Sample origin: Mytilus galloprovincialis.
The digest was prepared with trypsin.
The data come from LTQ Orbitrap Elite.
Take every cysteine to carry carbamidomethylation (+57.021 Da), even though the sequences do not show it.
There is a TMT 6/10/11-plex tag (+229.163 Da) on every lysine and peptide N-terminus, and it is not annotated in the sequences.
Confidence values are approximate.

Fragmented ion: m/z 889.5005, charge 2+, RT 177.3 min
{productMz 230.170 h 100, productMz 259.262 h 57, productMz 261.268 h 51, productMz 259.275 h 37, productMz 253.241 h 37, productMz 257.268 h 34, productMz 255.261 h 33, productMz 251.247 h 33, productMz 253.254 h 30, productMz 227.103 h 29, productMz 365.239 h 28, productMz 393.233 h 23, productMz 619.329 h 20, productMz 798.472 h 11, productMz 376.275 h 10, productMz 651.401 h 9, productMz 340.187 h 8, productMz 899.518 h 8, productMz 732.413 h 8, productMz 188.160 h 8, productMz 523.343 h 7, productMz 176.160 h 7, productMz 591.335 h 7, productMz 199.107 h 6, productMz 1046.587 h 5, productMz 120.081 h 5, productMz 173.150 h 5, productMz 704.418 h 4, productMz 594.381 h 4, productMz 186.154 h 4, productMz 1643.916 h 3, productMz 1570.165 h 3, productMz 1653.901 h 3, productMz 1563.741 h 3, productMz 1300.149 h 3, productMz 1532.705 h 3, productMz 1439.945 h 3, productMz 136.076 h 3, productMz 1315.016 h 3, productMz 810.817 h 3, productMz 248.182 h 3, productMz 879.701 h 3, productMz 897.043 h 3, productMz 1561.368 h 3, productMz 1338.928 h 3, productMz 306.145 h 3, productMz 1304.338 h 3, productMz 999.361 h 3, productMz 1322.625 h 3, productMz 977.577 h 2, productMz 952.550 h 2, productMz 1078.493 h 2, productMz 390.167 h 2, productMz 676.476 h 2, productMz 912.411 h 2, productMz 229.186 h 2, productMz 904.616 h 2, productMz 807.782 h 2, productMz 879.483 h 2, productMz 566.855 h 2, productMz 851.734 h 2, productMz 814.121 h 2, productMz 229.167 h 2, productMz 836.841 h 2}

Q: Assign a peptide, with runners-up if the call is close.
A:
1. YPEIFTFGAFK, confident, 99%

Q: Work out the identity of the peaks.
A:
  120.081 imm F
  136.076 imm Y
  230.170 tag ion
  306.145 TFG internal
  340.187 PEI internal
  365.239 a1
  376.275 y1
  393.233 b1
  523.343 y2
  591.335 a3
  594.381 y3
  619.329 b3
  651.401 y4
  704.418 a4
  732.413 b4
  798.472 y5
  879.483 b5
  899.518 y6
  1046.587 y7

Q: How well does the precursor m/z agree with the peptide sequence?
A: From the calculated m/z, 889.5001, an error of +0.5 ppm follows.